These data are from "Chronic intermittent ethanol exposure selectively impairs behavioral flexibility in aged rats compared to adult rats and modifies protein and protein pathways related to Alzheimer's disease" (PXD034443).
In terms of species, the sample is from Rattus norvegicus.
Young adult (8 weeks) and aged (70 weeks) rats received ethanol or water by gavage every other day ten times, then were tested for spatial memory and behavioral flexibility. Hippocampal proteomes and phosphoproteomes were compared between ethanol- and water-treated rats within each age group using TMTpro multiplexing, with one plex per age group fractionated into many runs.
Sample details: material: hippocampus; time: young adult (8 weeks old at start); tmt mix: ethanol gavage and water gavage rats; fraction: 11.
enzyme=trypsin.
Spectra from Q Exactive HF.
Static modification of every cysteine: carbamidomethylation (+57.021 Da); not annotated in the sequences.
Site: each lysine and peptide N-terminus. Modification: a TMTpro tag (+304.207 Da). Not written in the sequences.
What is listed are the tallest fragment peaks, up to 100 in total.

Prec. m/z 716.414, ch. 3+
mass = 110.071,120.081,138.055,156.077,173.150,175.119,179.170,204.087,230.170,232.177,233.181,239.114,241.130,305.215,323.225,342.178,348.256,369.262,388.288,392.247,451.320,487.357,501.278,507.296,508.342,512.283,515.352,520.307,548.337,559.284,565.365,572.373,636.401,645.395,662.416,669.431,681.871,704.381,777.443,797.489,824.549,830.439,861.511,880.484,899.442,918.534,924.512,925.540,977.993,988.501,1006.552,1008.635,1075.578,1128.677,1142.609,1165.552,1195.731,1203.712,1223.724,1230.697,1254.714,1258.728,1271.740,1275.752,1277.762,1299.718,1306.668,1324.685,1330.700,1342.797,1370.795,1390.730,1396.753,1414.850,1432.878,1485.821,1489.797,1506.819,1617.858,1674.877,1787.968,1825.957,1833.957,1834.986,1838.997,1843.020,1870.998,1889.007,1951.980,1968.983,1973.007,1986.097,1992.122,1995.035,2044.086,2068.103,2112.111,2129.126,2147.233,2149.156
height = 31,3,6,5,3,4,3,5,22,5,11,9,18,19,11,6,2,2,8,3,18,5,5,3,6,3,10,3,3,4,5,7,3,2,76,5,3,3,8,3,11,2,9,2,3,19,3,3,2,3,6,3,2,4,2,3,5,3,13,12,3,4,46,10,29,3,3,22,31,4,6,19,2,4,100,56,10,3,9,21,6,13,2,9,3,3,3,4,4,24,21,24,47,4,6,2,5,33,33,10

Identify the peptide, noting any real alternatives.
SKPSSQFDPNK, very high

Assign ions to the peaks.
451.32,y1
565.37,y2
662.42,y3
777.44,y4
924.51,y5
392.25,b1
824.55,b2
1008.64,b4
548.34,b5^2+
1223.72,b6
1370.80,b7
1485.82,b8
645.40,y3-NH3
1306.67,y9-NH3
1195.73,a6
1342.80,a7
2147.23,prec
120.08,imm. F
305.22,intact tag